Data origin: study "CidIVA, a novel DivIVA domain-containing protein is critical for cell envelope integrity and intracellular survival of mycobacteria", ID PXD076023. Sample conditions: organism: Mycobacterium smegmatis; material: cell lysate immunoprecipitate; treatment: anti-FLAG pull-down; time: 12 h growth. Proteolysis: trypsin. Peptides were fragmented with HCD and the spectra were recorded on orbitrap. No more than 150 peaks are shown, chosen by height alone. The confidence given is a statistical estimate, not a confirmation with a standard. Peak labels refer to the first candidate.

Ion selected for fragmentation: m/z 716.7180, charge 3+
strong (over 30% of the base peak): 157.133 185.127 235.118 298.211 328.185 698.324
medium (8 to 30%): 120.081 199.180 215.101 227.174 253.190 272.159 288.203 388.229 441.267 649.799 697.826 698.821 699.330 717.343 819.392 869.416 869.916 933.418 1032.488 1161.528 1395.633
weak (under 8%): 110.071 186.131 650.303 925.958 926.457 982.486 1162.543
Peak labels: {"388.23": "y(4)+", "933.42": "y(9)+", "1032.49": "y(10)+", "1161.53": "y(11)+", "649.80": "y(12)++", "1395.63": "y(13)+", "698.32": "y(13)++", "869.42": "y(17)++", "925.96": "y(18)++", "185.13": "b(2)+", "298.21": "b(3)+", "157.13": "a(2)+", "199.18": "int LL-CO", "215.10": "int DV", "227.17": "int LL", "235.12": "int PH", "272.16": "int LTG", "110.07": "imm(H)", "186.13": "b(2)+ isotope", "650.30": "y(12)++ isotope", "698.82": "y(13)++ isotope", "869.92": "y(17)++ isotope", "926.46": "y(18)++ isotope"}
Top candidate: LALLTGLAPHQ[Deamidated]VTDDDVAAAR
Estimated probability: 0.90
Chemical formula: C93H154N26O32
Calculated monoisotopic mass: 2147.1222 Da
Precursor mass error: +4.6 ppm
Intensity explained: 79%
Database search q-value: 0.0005
Neutral mass: 2147.132 Da